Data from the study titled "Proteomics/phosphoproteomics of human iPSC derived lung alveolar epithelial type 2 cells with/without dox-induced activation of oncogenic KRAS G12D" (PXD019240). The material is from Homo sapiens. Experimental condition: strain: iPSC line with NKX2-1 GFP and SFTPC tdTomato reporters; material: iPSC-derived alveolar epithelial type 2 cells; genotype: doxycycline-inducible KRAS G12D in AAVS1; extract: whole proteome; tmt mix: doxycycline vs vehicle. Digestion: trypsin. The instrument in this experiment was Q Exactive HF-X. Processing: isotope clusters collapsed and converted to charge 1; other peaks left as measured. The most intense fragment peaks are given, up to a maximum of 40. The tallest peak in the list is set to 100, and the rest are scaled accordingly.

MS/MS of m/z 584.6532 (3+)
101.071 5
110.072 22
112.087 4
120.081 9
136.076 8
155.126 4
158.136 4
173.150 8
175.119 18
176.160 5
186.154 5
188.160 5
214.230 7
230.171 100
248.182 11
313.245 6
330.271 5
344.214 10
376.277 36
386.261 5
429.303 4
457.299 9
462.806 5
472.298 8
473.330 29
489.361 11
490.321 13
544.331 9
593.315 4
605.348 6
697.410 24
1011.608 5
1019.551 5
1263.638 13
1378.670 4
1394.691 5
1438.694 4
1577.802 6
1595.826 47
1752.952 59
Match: [TMT6plex]-NISFGRDQDNK[TMT6plex]
P(correct): 99%
Also possible: none
PTMs: a TMT 6/10/11-plex tag on the N-terminus and a TMT 6/10/11-plex tag on K11 | Formula: C69[13C]8H124N20[15N]2O24 | Calculated monoisotopic mass: 1750.9368 Da | Share of listed intensity explained: 39% | Bond coverage: 7 of 10 | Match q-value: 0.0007 | Source protein: Catenin delta-1 (CTNND1, O60716) | Location: 434-444 | Organism: Homo sapiens | Neutral mass: 1750.938 Da | Order not fixed by the main ion series: F4-D7
Annotated peaks:
230.171 → tag ion
376.277 → y1
490.321 → y2
344.214 → b1
544.331 → b3
120.081 → F immonium
457.299 → b2
605.348 → y3
1019.551 → b7
101.071 → Q immonium
429.303 → a2
112.087 → R-NH3 immonium